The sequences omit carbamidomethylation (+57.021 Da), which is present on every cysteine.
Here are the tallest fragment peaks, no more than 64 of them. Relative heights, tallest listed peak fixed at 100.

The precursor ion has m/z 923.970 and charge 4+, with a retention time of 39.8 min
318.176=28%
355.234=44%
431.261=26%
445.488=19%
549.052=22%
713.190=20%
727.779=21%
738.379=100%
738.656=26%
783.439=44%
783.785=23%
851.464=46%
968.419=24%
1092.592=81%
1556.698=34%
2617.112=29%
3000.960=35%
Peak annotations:
738.38	y7
851.46	y8
355.23	b3
1556.70	b17
318.18	y3
431.26	y4
Rank 1: LIQPNNGGSGGSNESSGFGLGSAILGSAAGAILGSYIGNK [toss-up, 60%]; else something else [toss-up, 40%]

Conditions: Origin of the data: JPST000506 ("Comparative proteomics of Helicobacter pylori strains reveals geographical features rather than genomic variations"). Recorded for this sample: organism: Helicobacter pylori. Protease used: trypsin.